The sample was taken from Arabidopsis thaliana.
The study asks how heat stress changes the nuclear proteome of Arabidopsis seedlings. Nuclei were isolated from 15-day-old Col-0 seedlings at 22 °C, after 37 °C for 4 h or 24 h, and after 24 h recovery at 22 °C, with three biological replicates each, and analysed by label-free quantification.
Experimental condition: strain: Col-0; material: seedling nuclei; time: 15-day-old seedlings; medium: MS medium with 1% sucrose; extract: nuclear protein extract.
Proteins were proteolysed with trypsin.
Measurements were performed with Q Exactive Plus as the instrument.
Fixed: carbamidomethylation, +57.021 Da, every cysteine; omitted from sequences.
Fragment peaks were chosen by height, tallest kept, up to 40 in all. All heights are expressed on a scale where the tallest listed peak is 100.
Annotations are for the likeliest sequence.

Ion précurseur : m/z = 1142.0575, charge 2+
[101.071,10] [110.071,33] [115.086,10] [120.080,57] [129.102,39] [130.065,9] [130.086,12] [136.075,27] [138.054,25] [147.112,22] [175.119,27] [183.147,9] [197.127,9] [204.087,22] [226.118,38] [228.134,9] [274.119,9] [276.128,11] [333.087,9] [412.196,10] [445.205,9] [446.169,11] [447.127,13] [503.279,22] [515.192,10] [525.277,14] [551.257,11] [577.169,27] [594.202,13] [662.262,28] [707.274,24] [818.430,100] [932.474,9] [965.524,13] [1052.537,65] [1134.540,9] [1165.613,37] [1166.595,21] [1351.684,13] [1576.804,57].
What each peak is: 147.112: y1+, 503.279: y4+, 818.430: y7+, 1052.537: y9+, 1165.613: y10+, 1351.684: y11+, 1576.804: y13+, 274.119: b2+, 446.169: b4+, 707.274: b6+, 129.102: y1-H2O+, 130.086: y1-NH3+, 226.118: internal PQ, 228.134: internal QV, 412.196: internal PQW, 445.205: internal PAFE, 447.127: internal CGDN, 525.277: internal PQWI, 101.071: immonium Q, 120.080: immonium F
Candidate: ICGDNFPQWISFPAFEQVK, probability 99%
Modified residues: only the fixed ones; Matched intensity: 63%; Bond coverage: 9 of 18; Precursor neutral mass: 2282.100 Da; Order not shown by the fragments: I1-C2, G3-D4, N5-F6, P7-Q8, S11-F12, P13-F15, E16-V18